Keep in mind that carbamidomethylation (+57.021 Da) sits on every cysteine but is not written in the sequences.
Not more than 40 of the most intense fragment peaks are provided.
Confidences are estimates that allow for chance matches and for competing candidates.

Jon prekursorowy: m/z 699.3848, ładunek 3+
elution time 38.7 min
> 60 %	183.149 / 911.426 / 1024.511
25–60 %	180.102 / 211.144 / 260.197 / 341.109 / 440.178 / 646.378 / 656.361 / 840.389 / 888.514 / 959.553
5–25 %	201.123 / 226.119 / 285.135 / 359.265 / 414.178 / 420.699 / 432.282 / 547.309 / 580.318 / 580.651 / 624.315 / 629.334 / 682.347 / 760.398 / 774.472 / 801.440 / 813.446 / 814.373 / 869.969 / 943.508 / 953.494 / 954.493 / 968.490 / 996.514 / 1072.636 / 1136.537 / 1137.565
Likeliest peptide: (+26.02)-AIFHETDALIANKVDTALK [85%]
Precursor mass error: +0.6 ppm; Matched intensity: 69%; Bond coverage: 14 of 18; Observed mass: 2095.133 Da
Peak annotations:
* 183.149 = a2
* 211.144 = b2
* 260.197 = y2
* 285.135 = internal FH
* 414.178 = internal FHE
* 420.699 = b7^2+
* 432.282 = y4
* 547.309 = y5
* 580.318 = y16^3+
* 580.651 = y16^3+ M+1
* 624.315 = b5
* 646.378 = y6
* 774.472 = y7
* 801.440 = y15^2+
* 840.389 = b7
* 869.969 = y16^2+
* 888.514 = y8
* 911.426 = b8
* 943.508 = y17^2+
* 959.553 = y9
* 996.514 = a9
* 1024.511 = b9
* 1072.636 = y10

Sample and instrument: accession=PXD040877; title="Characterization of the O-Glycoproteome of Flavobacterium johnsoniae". The sample comes from Flavobacterium johnsoniae UW101. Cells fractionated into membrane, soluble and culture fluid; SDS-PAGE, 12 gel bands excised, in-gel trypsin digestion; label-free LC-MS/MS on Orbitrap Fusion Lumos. Experimental condition: strain: UW101; extract: SDS-PAGE gel bands, trypsin digest. Proteolytic enzyme: trypsin. Spectra were acquired on Orbitrap Fusion Lumos.